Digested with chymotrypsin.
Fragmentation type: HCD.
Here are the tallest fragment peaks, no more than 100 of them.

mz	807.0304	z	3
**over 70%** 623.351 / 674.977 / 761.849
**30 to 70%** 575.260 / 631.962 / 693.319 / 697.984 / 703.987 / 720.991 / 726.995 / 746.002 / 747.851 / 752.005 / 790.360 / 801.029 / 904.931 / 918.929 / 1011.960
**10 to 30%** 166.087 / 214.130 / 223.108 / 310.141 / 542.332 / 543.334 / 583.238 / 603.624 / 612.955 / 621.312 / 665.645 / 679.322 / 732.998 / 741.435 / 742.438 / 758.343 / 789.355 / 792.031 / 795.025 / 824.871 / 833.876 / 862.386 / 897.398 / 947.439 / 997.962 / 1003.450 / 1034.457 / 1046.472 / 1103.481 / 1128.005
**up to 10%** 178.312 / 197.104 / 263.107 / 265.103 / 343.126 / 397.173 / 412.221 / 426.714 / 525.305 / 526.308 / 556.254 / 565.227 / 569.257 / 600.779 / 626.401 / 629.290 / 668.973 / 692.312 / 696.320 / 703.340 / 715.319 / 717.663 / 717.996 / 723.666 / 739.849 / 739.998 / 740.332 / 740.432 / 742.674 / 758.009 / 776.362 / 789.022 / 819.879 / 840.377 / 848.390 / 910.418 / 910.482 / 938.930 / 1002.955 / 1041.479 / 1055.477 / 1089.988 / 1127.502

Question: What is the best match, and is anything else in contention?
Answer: GRHGSGSGRSSSSGQHGSGLGESSGF (0.99)

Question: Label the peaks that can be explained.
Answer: 761.849: b(16)^2+ | 693.319: b(15)^2+ | 801.029: parent-H2O^3+ | 1011.960: b(22)^2+ | 918.929: b(20)^2+ | 790.360: b(17)^2+ | 862.386: b(19)^2+ | 947.439: b(21)^2+ | 1034.457: y(11) | 223.108: y(2) | 897.398: y(10) | 833.876: b(18)^2+ | 166.087: y(1) | 583.238: y(6) | 824.871: b(18)-H2O^2+ | 1046.472: b(23)-H2O^2+ | 1128.005: b(25)^2+ isotope | 1103.481: y(24)^2+ | 214.130: b(2) | 310.141: y(3) | 1003.450: b(22)-NH3^2+ | 397.173: y(4) | 197.104: b(2)-NH3 | 629.290: b(14)^2+ | 840.377: y(9) | 1055.477: b(23)^2+ | 1127.502: b(25)^2+ | 1089.988: b(24)-H2O^2+ | 696.320: b(8) | 600.779: b(13)^2+ | 938.930: b(21)-NH3^2+ | 565.227: y(6)-H2O | 426.714: b(9)^2+ | 910.418: b(20)-NH3^2+ | 1002.955: b(22)-H2O^2+

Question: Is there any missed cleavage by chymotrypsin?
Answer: 1, namely after L20.